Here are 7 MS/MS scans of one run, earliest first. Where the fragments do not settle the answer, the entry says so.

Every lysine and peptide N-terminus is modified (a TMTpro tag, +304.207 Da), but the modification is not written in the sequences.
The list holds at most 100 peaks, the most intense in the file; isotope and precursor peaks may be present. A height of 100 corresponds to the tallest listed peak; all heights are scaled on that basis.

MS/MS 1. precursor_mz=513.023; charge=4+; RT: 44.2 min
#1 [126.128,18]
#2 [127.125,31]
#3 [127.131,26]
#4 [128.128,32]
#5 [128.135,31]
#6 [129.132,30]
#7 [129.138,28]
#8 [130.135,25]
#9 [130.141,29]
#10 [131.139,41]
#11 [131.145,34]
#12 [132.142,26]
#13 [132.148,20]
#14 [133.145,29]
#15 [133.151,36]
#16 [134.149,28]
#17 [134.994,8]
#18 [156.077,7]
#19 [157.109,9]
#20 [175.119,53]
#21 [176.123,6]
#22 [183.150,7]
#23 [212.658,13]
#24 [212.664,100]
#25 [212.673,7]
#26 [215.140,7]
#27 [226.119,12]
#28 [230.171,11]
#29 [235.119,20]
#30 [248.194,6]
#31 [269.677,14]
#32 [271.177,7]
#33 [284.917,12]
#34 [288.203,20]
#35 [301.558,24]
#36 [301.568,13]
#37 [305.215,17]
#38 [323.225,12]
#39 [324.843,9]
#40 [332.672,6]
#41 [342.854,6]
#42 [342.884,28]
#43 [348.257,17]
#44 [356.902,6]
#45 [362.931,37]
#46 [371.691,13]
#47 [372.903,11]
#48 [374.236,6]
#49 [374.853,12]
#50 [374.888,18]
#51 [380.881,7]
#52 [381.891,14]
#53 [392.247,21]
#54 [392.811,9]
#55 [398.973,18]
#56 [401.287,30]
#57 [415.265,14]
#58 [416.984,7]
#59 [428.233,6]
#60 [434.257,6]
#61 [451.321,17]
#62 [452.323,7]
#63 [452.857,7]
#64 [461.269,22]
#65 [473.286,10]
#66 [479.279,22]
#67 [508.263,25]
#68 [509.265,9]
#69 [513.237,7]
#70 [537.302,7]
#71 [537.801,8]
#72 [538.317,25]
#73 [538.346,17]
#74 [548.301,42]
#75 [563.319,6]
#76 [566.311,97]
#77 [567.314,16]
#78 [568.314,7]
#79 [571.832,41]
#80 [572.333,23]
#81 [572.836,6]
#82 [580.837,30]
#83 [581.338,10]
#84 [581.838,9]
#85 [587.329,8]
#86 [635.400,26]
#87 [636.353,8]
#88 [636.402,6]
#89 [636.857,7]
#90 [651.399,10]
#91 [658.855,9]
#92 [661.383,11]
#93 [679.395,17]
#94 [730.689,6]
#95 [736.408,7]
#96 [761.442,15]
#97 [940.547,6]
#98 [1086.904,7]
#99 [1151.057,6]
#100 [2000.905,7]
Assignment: SSSLEPQRGS[Phospho]PHLLR at M+1 0.99
Elemental formula: C78[13C]7H144N25[15N]2O29P; Calculated monoisotopic mass: 2047.0536 Da; Bonds covered: 10 of 14; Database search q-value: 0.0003; Precursor neutral mass: 2048.063 Da (M+1 peak)
What each peak is:
| m/z | ion |
|---|---|
| 175.119 | y1 |
| 288.203 | y2 |
| 401.287 | y3 |
| 538.346 | y4 |
| 269.677 | y4++ |
| 635.400 | y5 |
| 508.263 | y8++ |
| 392.247 | b1 |
| 479.279 | b2 |
| 566.311 | b3 |
| 679.395 | b4 |
| 157.109 | y1-H2O |
| 271.177 | y2-NH3 |
| 761.442 | y7-H3PO4 |
| 571.832 | y10-H3PO4++ |
| 636.353 | y11-H3PO4++ |
| 736.408 | y13-H3PO4++ |
| 461.269 | b2-H2O |
| 548.301 | b3-H2O |
| 661.383 | b4-H2O |
| 538.317 | a3 |
| 651.399 | a4 |
| 226.119 | int. PQ |
| 235.119 | int. PH |
| 305.215 | cleaved tag |
| 126.128 | reporter |
| 127.125 | reporter |
| 127.131 | reporter |
| 128.128 | reporter |
| 128.135 | reporter |
| 129.132 | reporter |
| 129.138 | reporter |
| 130.135 | reporter |
| 130.141 | reporter |
| 131.139 | reporter |
| 131.145 | reporter |
| 132.142 | reporter |
| 132.148 | reporter |
| 133.145 | reporter |
| 133.151 | reporter |
| 134.149 | reporter |
| 176.123 | y1 M+1 |
| 567.314 | b3 M+1 |
| 568.314 | b3 M+2 |
| 572.333 | y10-H3PO4++ M+1 |
| 572.836 | y10-H3PO4++ M+2 |
| 636.402 | y5 M+1 |
| 636.857 | y11-H3PO4++ M+1 |

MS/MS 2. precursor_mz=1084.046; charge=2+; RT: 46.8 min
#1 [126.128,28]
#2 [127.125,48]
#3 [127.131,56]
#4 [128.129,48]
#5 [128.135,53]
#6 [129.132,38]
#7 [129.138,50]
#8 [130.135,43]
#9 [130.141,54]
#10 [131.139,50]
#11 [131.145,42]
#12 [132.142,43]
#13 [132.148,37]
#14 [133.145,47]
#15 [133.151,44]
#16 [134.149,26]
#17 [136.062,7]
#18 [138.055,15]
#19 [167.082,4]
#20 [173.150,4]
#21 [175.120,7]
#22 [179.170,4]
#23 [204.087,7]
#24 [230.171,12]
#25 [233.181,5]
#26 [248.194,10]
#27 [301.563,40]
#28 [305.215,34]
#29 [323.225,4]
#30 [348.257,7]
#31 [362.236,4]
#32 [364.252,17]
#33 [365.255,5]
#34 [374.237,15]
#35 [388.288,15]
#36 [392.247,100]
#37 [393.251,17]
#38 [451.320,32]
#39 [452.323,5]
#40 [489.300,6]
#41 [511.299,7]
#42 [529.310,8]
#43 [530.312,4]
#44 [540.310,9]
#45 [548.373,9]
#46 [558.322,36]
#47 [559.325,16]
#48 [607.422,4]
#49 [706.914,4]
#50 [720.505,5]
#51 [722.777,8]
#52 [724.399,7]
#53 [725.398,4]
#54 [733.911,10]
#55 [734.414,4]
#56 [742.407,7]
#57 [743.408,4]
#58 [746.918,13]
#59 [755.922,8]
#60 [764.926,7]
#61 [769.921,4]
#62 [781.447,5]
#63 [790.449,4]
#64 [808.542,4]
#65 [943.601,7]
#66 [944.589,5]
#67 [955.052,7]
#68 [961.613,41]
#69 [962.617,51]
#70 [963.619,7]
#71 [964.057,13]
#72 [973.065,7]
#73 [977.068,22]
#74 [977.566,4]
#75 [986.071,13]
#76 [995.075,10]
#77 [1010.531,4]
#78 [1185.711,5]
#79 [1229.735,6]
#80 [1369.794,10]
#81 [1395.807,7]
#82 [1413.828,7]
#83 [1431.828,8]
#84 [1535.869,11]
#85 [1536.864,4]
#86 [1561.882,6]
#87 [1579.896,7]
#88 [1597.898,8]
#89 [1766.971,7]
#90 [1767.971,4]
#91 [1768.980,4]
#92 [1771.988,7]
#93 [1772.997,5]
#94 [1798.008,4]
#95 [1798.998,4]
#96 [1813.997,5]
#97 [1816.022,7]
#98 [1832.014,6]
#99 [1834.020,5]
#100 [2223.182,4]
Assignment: SPS[Phospho]PSPTS[Phospho]PGSLRK at M+1 0.70; alternatively SPS[Phospho]PSPT[Phospho]SPGSLRK at M+1 0.05
These differ only in where the modification sits.
Precursor neutral mass: 2166.077 Da (M+1 peak)
What each peak is (best match):
| m/z | ion |
|---|---|
| 451.320 | y1 |
| 607.422 | y2 |
| 720.505 | y3 |
| 961.613 | y6 |
| 392.247 | b1 |
| 489.300 | b2 |
| 943.601 | y6-H2O |
| 944.589 | y6-NH3 |
| 706.914 | y11-H3PO4++ |
| 558.322 | b3-H3PO4 |
| 742.407 | b5-H3PO4 |
| 364.252 | a1 |
| 511.299 | int. PGSLR |
| 305.215 | cleaved tag |
| 126.128 | reporter |
| 127.125 | reporter |
| 127.131 | reporter |
| 128.129 | reporter |
| 128.135 | reporter |
| 129.132 | reporter |
| 129.138 | reporter |
| 130.135 | reporter |
| 130.141 | reporter |
| 131.139 | reporter |
| 131.145 | reporter |
| 132.142 | reporter |
| 132.148 | reporter |
| 133.145 | reporter |
| 133.151 | reporter |
| 134.149 | reporter |
| 365.255 | a1 M+1 |
| 393.251 | b1 M+1 |
| 452.323 | y1 M+1 |
| 559.325 | b3-H3PO4 M+1 |
| 743.408 | b5-H3PO4 M+1 |
| 962.617 | y6 M+1 |
| 963.619 | y6 M+2 |

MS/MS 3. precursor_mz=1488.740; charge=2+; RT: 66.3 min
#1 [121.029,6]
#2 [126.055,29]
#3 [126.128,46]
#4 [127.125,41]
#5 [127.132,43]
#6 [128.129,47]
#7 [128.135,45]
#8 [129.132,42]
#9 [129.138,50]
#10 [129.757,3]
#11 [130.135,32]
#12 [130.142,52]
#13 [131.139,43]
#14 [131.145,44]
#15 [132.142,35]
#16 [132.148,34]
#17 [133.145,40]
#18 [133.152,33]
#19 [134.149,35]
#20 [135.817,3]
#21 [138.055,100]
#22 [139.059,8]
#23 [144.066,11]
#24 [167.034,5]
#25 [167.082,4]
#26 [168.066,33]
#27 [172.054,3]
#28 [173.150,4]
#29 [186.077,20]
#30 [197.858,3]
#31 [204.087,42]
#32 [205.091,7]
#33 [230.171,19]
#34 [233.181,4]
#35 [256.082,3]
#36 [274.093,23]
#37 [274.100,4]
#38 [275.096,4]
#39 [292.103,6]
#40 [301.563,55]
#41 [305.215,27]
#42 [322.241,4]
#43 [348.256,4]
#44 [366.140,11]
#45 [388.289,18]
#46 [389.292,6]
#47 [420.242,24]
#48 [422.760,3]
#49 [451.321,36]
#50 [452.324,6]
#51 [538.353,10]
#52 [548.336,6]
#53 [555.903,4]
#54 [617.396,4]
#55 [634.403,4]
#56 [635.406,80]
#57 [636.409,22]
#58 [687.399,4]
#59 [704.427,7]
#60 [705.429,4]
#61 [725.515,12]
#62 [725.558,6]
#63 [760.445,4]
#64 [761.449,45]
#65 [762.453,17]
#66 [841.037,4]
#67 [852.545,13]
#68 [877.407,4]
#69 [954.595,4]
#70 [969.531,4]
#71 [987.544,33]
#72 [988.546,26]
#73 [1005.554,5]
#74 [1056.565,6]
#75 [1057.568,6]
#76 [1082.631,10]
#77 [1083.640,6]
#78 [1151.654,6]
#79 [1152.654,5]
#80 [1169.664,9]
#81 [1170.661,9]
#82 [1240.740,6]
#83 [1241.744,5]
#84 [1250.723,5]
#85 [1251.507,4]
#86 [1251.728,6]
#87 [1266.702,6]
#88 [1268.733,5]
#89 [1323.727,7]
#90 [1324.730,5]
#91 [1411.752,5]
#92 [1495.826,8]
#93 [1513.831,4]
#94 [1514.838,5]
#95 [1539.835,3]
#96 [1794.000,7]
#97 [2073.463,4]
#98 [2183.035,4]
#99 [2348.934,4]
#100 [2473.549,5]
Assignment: DKTESVTSGPLS[Phospho]PEGS[Phospho]PSK at M+1 0.65; alternatively DKTESVTS[Phospho]GPLSPEGS[Phospho]PSK at M+1 0.15; alternatively DKTESVT[Phospho]SGPLSPEGS[Phospho]PSK at M+1 0.10
These differ only in where the modification sits.
Precursor neutral mass: 2975.465 Da (M+1 peak)
What each peak is (best match):
| m/z | ion |
|---|---|
| 451.321 | y1 |
| 538.353 | y2 |
| 635.406 | y3 |
| 420.242 | b1 |
| 852.545 | b2 |
| 1082.631 | b4 |
| 1169.664 | b5 |
| 1268.733 | b6 |
| 1513.831 | b9 |
| 617.396 | y3-H2O |
| 704.427 | y4-H3PO4 |
| 761.449 | y5-H3PO4 |
| 987.544 | y7-H3PO4 |
| 1151.654 | b5-H2O |
| 1250.723 | b6-H2O |
| 1495.826 | b9-H2O |
| 1240.740 | a6 |
| 305.215 | cleaved tag |
| 126.128 | reporter |
| 127.125 | reporter |
| 127.132 | reporter |
| 128.129 | reporter |
| 128.135 | reporter |
| 129.132 | reporter |
| 129.138 | reporter |
| 130.135 | reporter |
| 130.142 | reporter |
| 131.139 | reporter |
| 131.145 | reporter |
| 132.142 | reporter |
| 132.148 | reporter |
| 133.145 | reporter |
| 133.152 | reporter |
| 134.149 | reporter |
| 452.324 | y1 M+1 |
| 636.409 | y3 M+1 |
| 705.429 | y4-H3PO4 M+1 |
| 762.453 | y5-H3PO4 M+1 |
| 988.546 | y7-H3PO4 M+1 |
| 1083.640 | b4 M+1 |
| 1152.654 | b5-H2O M+1 |
| 1170.661 | b5 M+1 |
| 1241.744 | a6 M+1 |
| 1251.728 | b6-H2O M+1 |
| 1514.838 | b9 M+1 |

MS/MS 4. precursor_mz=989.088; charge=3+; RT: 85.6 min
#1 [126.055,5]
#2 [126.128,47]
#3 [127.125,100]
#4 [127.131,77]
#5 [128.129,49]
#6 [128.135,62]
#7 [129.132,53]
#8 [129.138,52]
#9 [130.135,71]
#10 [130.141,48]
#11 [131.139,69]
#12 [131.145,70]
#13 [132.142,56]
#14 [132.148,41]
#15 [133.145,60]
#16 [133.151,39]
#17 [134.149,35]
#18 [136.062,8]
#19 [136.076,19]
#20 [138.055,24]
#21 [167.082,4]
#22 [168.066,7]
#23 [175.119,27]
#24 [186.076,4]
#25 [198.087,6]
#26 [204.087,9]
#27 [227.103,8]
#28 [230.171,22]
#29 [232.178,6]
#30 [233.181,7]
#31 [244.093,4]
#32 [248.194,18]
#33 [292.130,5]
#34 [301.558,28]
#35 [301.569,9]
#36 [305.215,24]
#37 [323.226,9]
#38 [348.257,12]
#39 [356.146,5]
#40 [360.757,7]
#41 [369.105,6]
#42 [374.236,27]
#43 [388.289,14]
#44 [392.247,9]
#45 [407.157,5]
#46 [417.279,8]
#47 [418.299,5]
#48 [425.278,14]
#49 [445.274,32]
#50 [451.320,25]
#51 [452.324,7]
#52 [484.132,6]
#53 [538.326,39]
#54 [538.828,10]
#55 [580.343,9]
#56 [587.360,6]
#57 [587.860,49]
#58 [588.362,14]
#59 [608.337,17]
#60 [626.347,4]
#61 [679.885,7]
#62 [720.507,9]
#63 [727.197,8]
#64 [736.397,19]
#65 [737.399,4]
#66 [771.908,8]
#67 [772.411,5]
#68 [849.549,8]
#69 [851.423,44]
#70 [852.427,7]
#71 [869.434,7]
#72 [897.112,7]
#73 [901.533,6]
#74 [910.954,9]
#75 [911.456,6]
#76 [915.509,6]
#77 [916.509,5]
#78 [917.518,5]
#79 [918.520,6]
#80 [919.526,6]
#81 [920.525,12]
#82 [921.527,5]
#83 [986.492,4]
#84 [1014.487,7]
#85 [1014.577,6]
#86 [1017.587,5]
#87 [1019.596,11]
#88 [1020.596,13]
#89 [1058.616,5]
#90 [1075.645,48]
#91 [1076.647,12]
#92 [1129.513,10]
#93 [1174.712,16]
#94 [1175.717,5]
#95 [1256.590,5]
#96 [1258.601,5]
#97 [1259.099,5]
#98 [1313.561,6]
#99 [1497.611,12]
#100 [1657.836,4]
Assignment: S[Phospho]AYQDYDS[Phospho]DS[Phospho]DVPEELKR 0.95
Elemental formula: C105[13C]14H186N25[15N]4O52P3; Calculated monoisotopic mass: 2964.2366 Da; Bonds covered: 5 of 17; Precursor neutral mass: 2964.242 Da
What each peak is:
| m/z | ion |
|---|---|
| 175.119 | y1 |
| 720.507 | y3 |
| 360.757 | y3++ |
| 849.549 | y4 |
| 425.278 | y4++ |
| 1075.645 | y6 |
| 538.326 | y6++ |
| 1174.712 | y7 |
| 587.860 | y7++ |
| 1058.616 | y6-NH3 |
| 679.885 | y9-H3PO4++ |
| 445.274 | b2-H3PO4 |
| 608.337 | b3-H3PO4 |
| 736.397 | b4-H3PO4 |
| 851.423 | b5-H3PO4 |
| 1014.487 | b6-H3PO4 |
| 1129.513 | b7-H3PO4 |
| 227.103 | int. PE |
| 244.093 | int. QD |
| 292.130 | int. YQ |
| 356.146 | int. PEE |
| 407.157 | int. YQD |
| 901.533 | int. PEELK |
| 136.076 | Y immonium |
| 305.215 | cleaved tag |
| 126.128 | reporter |
| 127.125 | reporter |
| 127.131 | reporter |
| 128.129 | reporter |
| 128.135 | reporter |
| 129.132 | reporter |
| 129.138 | reporter |
| 130.135 | reporter |
| 130.141 | reporter |
| 131.139 | reporter |
| 131.145 | reporter |
| 132.142 | reporter |
| 132.148 | reporter |
| 133.145 | reporter |
| 133.151 | reporter |
| 134.149 | reporter |
| 538.828 | y6++ M+1 |
| 588.362 | y7++ M+1 |
| 737.399 | b4-H3PO4 M+1 |
| 852.427 | b5-H3PO4 M+1 |
| 1076.647 | y6 M+1 |
| 1175.717 | y7 M+1 |

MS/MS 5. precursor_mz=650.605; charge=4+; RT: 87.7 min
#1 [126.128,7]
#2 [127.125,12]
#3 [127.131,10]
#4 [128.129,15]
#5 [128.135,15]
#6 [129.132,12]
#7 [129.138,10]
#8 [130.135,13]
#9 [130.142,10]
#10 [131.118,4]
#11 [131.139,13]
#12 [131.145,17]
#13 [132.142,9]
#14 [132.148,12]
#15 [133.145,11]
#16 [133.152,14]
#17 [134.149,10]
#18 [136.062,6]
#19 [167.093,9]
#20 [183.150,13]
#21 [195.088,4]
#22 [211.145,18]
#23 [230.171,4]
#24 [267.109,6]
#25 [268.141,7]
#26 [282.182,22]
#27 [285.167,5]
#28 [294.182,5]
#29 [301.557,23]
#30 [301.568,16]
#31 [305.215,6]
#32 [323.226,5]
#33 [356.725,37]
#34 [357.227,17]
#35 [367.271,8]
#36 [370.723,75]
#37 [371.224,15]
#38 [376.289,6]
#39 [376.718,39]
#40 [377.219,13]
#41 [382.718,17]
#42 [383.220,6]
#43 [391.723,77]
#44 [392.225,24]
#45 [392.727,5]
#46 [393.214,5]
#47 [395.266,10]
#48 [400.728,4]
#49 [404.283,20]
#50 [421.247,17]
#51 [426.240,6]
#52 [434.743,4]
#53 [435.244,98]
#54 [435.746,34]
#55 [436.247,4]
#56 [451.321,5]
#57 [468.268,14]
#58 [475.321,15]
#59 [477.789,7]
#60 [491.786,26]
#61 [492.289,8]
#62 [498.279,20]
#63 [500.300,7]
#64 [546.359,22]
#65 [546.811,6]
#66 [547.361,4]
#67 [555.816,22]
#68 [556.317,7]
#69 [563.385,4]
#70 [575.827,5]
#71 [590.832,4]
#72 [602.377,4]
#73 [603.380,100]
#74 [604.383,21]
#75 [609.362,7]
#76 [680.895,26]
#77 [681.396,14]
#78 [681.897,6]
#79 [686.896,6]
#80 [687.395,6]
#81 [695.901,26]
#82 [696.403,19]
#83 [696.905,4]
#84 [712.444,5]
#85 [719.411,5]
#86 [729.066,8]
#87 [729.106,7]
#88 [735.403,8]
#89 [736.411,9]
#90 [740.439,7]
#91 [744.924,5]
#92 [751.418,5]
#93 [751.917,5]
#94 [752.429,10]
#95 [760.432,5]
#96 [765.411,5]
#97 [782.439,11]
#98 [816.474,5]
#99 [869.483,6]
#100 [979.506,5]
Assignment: VAAGHELQPLAIVDQRPS[Phospho]SRA 0.30; alternatively VAAGHELQPLAIVDQRPSS[Phospho]RA 0.25
These differ only in where the modification sits.
Precursor neutral mass: 2598.391 Da
What each peak is (best match):
| m/z | ion |
|---|---|
| 404.283 | b1 |
| 475.321 | b2 |
| 546.359 | b3 |
| 603.380 | b4 |
| 740.439 | b5 |
| 370.723 | b5++ |
| 869.483 | b6 |
| 435.244 | b6++ |
| 491.786 | b7++ |
| 555.816 | b8++ |
| 426.240 | b6-H2O++ |
| 546.811 | b8-H2O++ |
| 687.395 | b11-H2O++ |
| 376.289 | a1 |
| 712.444 | a5 |
| 282.182 | int. PLA |
| 395.266 | int. PLAI |
| 609.362 | int. PLAIVD |
| 305.215 | cleaved tag |
| 126.128 | reporter |
| 127.125 | reporter |
| 127.131 | reporter |
| 128.129 | reporter |
| 128.135 | reporter |
| 129.132 | reporter |
| 129.138 | reporter |
| 130.135 | reporter |
| 130.142 | reporter |
| 131.139 | reporter |
| 131.145 | reporter |
| 132.142 | reporter |
| 132.148 | reporter |
| 133.145 | reporter |
| 133.152 | reporter |
| 134.149 | reporter |
| 371.224 | b5++ M+1 |
| 435.746 | b6++ M+1 |
| 436.247 | b6++ M+2 |
| 492.289 | b7++ M+1 |
| 547.361 | b3 M+1 |
| 556.317 | b8++ M+1 |
| 604.383 | b4 M+1 |

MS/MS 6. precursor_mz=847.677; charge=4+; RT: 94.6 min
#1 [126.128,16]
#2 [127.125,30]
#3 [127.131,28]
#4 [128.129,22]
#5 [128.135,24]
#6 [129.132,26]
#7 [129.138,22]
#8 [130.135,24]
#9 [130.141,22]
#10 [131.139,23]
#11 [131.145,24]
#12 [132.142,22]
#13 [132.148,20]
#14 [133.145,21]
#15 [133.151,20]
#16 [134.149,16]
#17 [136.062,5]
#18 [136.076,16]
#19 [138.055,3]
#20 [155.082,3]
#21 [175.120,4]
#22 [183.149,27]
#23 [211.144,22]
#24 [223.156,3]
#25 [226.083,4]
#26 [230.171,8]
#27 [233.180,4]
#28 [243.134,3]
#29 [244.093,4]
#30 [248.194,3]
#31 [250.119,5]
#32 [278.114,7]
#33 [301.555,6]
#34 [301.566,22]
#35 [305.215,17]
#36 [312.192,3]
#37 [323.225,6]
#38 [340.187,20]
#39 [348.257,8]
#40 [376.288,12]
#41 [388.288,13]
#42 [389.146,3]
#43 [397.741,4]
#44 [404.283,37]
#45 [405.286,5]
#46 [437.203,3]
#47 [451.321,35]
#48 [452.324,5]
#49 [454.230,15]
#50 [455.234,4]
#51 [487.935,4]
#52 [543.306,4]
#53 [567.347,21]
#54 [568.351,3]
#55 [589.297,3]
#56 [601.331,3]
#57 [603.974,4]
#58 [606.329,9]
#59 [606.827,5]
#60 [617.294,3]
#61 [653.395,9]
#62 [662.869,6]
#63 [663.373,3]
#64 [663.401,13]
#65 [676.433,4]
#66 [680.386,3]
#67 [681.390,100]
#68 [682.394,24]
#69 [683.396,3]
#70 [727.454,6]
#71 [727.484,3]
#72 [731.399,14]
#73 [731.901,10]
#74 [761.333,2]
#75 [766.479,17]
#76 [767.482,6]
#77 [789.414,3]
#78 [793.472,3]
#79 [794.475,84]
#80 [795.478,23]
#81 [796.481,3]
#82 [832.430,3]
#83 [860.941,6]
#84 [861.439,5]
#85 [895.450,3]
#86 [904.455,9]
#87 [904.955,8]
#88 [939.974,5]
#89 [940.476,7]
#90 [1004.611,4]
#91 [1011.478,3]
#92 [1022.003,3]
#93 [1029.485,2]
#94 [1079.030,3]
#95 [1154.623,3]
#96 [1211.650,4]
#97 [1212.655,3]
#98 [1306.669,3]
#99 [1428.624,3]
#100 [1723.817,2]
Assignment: VYNIPLENYASGSDHLGS[Phospho]HERPDK at M+1 0.98
Elemental formula: C133[13C]14H227N36[15N]4O49P; Calculated monoisotopic mass: 3385.6589 Da; Bonds covered: 8 of 23; Precursor neutral mass: 3386.679 Da (M+1 peak)
What each peak is:
| m/z | ion |
|---|---|
| 451.321 | y1 |
| 663.401 | y3 |
| 543.306 | y6++ |
| 404.283 | b1 |
| 567.347 | b2 |
| 681.390 | b3 |
| 794.475 | b4 |
| 1004.611 | b6 |
| 1154.623 | y7-H3PO4 |
| 1211.650 | y8-H3PO4 |
| 606.329 | y8-H3PO4++ |
| 662.869 | y9-H3PO4++ |
| 731.399 | y10-H3PO4++ |
| 832.430 | y12-H3PO4++ |
| 860.941 | y13-H3PO4++ |
| 904.455 | y14-H3PO4++ |
| 939.974 | y15-H3PO4++ |
| 376.288 | a1 |
| 653.395 | a3 |
| 766.479 | a4 |
| 183.149 | int. IP-CO |
| 211.144 | int. IP |
| 226.083 | int. EN-H2O |
| 243.134 | int. LE |
| 244.093 | int. EN |
| 250.119 | int. YN-CO |
| 278.114 | int. YN |
| 340.187 | int. PLE |
| 454.230 | int. PLEN |
| 617.294 | int. PLENY |
| 136.076 | Y immonium |
| 305.215 | cleaved tag |
| 126.128 | reporter |
| 127.125 | reporter |
| 127.131 | reporter |
| 128.129 | reporter |
| 128.135 | reporter |
| 129.132 | reporter |
| 129.138 | reporter |
| 130.135 | reporter |
| 130.141 | reporter |
| 131.139 | reporter |
| 131.145 | reporter |
| 132.142 | reporter |
| 132.148 | reporter |
| 133.145 | reporter |
| 133.151 | reporter |
| 134.149 | reporter |
| 405.286 | b1 M+1 |
| 452.324 | y1 M+1 |
| 455.234 | int. PLEN M+1 |
| 568.351 | b2 M+1 |
| 606.827 | y8-H3PO4++ M+1 |
| 663.373 | y9-H3PO4++ M+1 |
| 682.394 | b3 M+1 |
| 683.396 | b3 M+2 |
| 731.901 | y10-H3PO4++ M+1 |
| 767.482 | a4 M+1 |
| 795.478 | b4 M+1 |
| 796.481 | b4 M+2 |
| 861.439 | y13-H3PO4++ M+1 |
| 904.955 | y14-H3PO4++ M+1 |
| 940.476 | y15-H3PO4++ M+1 |
| 1212.655 | y8-H3PO4 M+1 |

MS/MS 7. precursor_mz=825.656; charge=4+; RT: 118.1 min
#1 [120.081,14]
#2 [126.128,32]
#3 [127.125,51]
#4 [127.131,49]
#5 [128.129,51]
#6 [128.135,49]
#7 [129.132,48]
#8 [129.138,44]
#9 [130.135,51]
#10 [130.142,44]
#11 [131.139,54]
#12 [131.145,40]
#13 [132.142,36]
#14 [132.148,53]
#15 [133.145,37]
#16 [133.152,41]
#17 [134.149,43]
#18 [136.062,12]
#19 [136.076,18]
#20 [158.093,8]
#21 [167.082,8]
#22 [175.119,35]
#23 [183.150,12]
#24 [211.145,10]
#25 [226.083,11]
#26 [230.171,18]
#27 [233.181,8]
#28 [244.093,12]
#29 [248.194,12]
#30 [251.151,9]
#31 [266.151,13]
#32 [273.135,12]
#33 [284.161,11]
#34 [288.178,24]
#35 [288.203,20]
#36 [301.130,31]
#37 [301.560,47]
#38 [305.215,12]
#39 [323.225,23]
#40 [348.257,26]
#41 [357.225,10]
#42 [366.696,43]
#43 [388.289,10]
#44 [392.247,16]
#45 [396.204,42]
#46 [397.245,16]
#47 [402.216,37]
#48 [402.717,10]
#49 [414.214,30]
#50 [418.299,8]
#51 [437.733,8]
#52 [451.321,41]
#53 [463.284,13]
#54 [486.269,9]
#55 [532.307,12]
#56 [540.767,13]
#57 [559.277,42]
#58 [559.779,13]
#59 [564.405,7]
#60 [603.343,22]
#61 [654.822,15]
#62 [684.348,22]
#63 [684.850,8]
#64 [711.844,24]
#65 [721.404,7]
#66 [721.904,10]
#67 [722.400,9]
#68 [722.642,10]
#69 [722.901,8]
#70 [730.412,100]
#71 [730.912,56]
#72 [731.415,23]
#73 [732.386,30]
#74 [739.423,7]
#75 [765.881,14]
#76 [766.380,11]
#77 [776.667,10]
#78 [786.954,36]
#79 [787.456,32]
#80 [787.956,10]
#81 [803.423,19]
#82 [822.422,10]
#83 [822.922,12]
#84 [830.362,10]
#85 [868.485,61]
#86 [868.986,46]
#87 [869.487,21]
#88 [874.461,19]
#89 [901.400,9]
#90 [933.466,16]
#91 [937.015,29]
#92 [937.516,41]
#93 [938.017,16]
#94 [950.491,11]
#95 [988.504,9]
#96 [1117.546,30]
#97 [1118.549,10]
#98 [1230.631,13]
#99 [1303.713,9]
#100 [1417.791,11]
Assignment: SAS[Phospho]AEAANEIHYIPSVLIGGHGRES[Phospho]LR at M+1 0.98
Elemental formula: C130[13C]7H223N39[15N]2O49P2; Calculated monoisotopic mass: 3297.5869 Da; Bonds covered: 6 of 26; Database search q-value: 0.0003; Precursor neutral mass: 3298.595 Da (M+1 peak)
What each peak is:
| m/z | ion |
|---|---|
| 175.119 | y1 |
| 288.203 | y2 |
| 392.247 | b1 |
| 463.284 | b2 |
| 830.362 | b5 |
| 901.400 | b6 |
| 158.093 | y1-NH3 |
| 357.225 | y3-H3PO4 |
| 486.269 | y4-H3PO4 |
| 950.491 | y9-H3PO4 |
| 730.412 | y14-H3PO4++ |
| 786.954 | y15-H3PO4++ |
| 868.485 | y16-H3PO4++ |
| 937.015 | y17-H3PO4++ |
| 532.307 | b3-H3PO4 |
| 603.343 | b4-H3PO4 |
| 732.386 | b5-H3PO4 |
| 803.423 | b6-H3PO4 |
| 874.461 | b7-H3PO4 |
| 988.504 | b8-H3PO4 |
| 1117.546 | b9-H3PO4 |
| 1230.631 | b10-H3PO4 |
| 684.348 | b11-H3PO4++ |
| 765.881 | b12-H3PO4++ |
| 822.422 | b13-H3PO4++ |
| 266.151 | int. PSV-H2O |
| 284.161 | int. PSV |
| 397.245 | int. IPSV |
| 414.214 | int. IHY |
| 136.076 | Y immonium |
| 305.215 | cleaved tag |
| 126.128 | reporter |
| 127.125 | reporter |
| 127.131 | reporter |
| 128.129 | reporter |
| 128.135 | reporter |
| 129.132 | reporter |
| 129.138 | reporter |
| 130.135 | reporter |
| 130.142 | reporter |
| 131.139 | reporter |
| 131.145 | reporter |
| 132.142 | reporter |
| 132.148 | reporter |
| 133.145 | reporter |
| 133.152 | reporter |
| 134.149 | reporter |
| 684.850 | b11-H3PO4++ M+1 |
| 730.912 | y14-H3PO4++ M+1 |
| 731.415 | y14-H3PO4++ M+2 |
| 766.380 | b12-H3PO4++ M+1 |
| 787.456 | y15-H3PO4++ M+1 |
| 787.956 | y15-H3PO4++ M+2 |
| 822.922 | b13-H3PO4++ M+1 |
| 868.986 | y16-H3PO4++ M+1 |
| 869.487 | y16-H3PO4++ M+2 |
| 937.516 | y17-H3PO4++ M+1 |
| 938.017 | y17-H3PO4++ M+2 |
| 1118.549 | b9-H3PO4 M+1 |

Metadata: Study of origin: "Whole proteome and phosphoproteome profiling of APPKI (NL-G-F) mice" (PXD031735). Biological source: Mus musculus. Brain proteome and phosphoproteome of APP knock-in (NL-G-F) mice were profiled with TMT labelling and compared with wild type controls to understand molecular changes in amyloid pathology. Brains lysed, digested, labeled with 16 TMT tags and pooled; basic pH RP fractionation, 95% phosphopeptide enrichment and 5% whole proteome; nano-LC 2.5 h (proteome) or 4 h (phospho) gradient on Q Exactive HF. Recorded for this sample: material: brain. Proteins were digested with trypsin. Fragmentation was carried out by HCD, with Q Exactive HF as the instrument.